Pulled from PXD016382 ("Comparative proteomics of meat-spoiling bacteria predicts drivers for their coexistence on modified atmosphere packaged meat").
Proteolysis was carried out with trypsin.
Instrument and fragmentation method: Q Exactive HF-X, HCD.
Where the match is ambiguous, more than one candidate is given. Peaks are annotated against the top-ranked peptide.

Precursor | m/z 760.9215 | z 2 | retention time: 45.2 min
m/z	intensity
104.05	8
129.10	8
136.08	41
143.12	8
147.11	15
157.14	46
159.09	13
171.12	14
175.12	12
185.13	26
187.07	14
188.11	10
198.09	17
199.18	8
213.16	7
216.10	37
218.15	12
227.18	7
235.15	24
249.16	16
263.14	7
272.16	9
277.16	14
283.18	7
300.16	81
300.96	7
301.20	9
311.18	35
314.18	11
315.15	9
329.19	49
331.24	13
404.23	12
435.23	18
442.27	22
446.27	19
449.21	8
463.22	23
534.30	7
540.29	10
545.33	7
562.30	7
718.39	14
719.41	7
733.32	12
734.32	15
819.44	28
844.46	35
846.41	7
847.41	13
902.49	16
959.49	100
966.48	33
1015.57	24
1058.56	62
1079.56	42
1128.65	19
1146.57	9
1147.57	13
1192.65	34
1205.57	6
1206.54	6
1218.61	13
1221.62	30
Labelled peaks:
immonium M: 104.05
y1: 175.12
a2: 188.11
b2-H2O: 198.09
b2: 216.10
b3-H2O: 311.18
b3: 329.19
y4: 404.23
b4: 442.27
int IM[+15.9949]TS: 449.21
y10++: 540.29
y7: 718.39
y8: 819.44
y9-CH4SO: 902.49
y9: 966.48
y10-CH4SO: 1015.57
y10: 1079.56
y11-CH4SO: 1128.65
y11: 1192.65
Top hit: NTIIIM[+15.9949]TSNLGATR (confident)
Precursor error: +16.8 ppm; Backbone bonds with an ion: 8 of 13; Residues the ladder does not order: N1-T2, S8-L10, G11-T13
Probable co-eluting peptide: ADIYVDGNQVDLAK [z=2] - y1 147.11, b2 187.07, y2 218.15, b3 300.16, y3 331.24, y4 446.27, b4 463.22, y5 545.33, b5 562.30, y8 844.46, y9 959.49, y10 1058.56, y11 1221.62